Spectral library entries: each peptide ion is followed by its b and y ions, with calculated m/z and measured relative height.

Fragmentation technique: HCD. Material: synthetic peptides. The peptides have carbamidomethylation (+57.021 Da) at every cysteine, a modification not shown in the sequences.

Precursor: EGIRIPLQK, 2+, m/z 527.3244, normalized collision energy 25
147.113 50 y1
462.803 100 y8^2+
779.477 100 b7
907.536 100 b8

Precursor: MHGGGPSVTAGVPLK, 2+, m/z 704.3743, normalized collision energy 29
147.113 13 y1
260.197 6 y2
269.107 100 b2
326.128 14 b3
357.250 76 y3
383.150 6 b4
440.171 10 b5
456.318 3 y4
476.719 3 b11^2+
513.340 6 y5
526.253 2 b12^2+
574.779 3 b13^2+
584.377 5 y6
624.256 2 b7
638.854 60 y14^2+
685.424 9 y7
723.324 6 b8
824.372 3 b9
895.409 3 b10
952.431 11 b11
968.578 13 y10
1025.599 7 y11
1051.499 36 b12
1082.620 13 y12
1139.642 77 y13
1261.636 3 b14
1276.701 2 y14

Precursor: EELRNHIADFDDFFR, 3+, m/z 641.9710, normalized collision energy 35
175.119 24 y1
259.092 6 b2
322.187 6 y2
372.177 2 b3
390.193 62 b6^2+
446.735 12 b7^2+
469.256 48 y3
482.254 7 b8^2+
528.278 6 b4
539.767 15 b9^2+
584.283 36 y4
642.321 28 b5
670.815 2 b11^2+
699.310 18 y5
728.329 4 b12^2+
776.868 1 y12^2+
779.379 100 b6
833.410 5 y13^2+
846.378 36 y6
892.464 2 b7
897.932 1 y14^2+
961.405 33 y7
1032.442 73 y8
1078.528 1 b9
1145.526 7 y9

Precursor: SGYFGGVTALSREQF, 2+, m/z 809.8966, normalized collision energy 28
166.086 6 y1
294.145 3 y2
308.124 16 b3
455.193 5 b4
476.248 2 y8^2+
512.214 4 b5
569.235 4 b6
579.289 10 y4
656.338 4 y12^2+
663.328 2 b13^2+
666.321 38 y5
668.304 8 b7
727.357 10 b14^2+
769.352 4 b8
779.405 30 y6
840.389 4 b9
850.442 40 y7
951.489 100 y8
953.473 3 b10
1050.558 17 y9
1107.579 29 y10
1164.601 71 y11
1196.606 3 b12
1311.669 8 y12
1325.648 5 b13

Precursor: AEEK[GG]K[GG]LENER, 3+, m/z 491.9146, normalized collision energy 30
175.119 21 y1
201.087 59 b2
304.162 8 y2
330.130 4 b3
330.669 4 y5^2+
407.706 5 b5^2+
418.204 52 y3
451.738 15 y6^2+
464.248 4 b6^2+
528.770 3 b7^2+
547.247 100 y4
572.267 12 b4
572.807 27 y7^2+
637.328 34 y8^2+
650.312 3 b9^2+
660.331 73 y5
701.850 10 y9^2+
814.405 7 b5
902.469 16 y6

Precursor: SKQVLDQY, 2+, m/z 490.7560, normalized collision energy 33
182.081 100 y1
216.134 28 b2
278.676 2 b5^2+
310.140 9 y2
336.190 7 b6^2+
344.193 27 b3
425.167 4 y3
443.261 43 b4
538.251 2 y4
556.345 29 b5
671.372 21 b6
799.431 13 b7

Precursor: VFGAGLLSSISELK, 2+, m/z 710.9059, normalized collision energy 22
147.113 8 y1
247.144 45 b2
260.197 9 y2
304.166 25 b3
375.203 28 b4
389.239 6 y3
432.224 9 b5
476.271 16 y4
545.308 42 b6
559.327 4 y11^2+
587.838 32 y12^2+
589.356 7 y5
658.392 34 b7
661.372 42 y13^2+
676.388 22 y6
745.424 8 b8
763.420 81 y7
832.456 1 b9
876.504 86 y8
945.540 4 b10
989.588 19 y9
1032.572 3 b11
1046.609 70 y10
1117.646 15 y11
1161.615 5 b12
1174.668 100 y12
1274.699 7 b13
1321.736 4 y13

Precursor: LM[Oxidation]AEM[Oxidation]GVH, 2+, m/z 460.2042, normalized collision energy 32
156.077 100 y1
255.145 7 y2
261.127 25 b2
294.626 1 y5^2+
312.167 15 y3
330.145 3 y6^2+
332.164 6 b3
403.662 11 y7^2+
459.202 20 y4
588.245 18 y5
659.282 76 y6
806.317 17 y7

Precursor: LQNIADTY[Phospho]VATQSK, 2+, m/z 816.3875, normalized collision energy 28
147.113 2 y1
234.145 8 y2
242.150 54 b2
356.193 54 b3
362.203 7 y3
463.251 12 y4
469.277 16 b4
534.288 16 y5
540.314 4 b5
633.357 10 y6
759.845 2 y13^2+
876.386 10 y7
977.434 18 y8
1092.461 44 y9
1163.498 100 y10
1276.582 18 y11
1390.625 39 y12

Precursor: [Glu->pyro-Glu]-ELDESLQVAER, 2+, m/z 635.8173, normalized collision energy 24
175.119 19 y1
225.123 7 b2
304.162 27 y2
340.150 31 b3
375.199 100 y3
401.725 1 y7^2+
466.246 4 y8^2+
469.193 34 b4
474.267 68 y4
523.759 6 y9^2+
556.225 32 b5
602.326 99 y5
669.309 14 b6
715.410 46 y6
797.368 14 b7
802.442 70 y7
896.436 27 b8
931.484 6 y8
967.473 4 b9
1046.511 2 y9

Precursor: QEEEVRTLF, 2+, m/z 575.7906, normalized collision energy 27
166.086 67 y1
258.108 23 b2
279.170 10 y2
380.218 1 y3
387.151 6 b3
436.709 7 b7^2+
447.240 2 y7^2+
493.251 18 b8^2+
516.194 3 b4
536.319 65 y4
635.388 73 y5
764.430 58 y6
771.363 3 b6
872.411 5 b7
893.473 100 y7
985.495 7 b8
1022.515 20 y8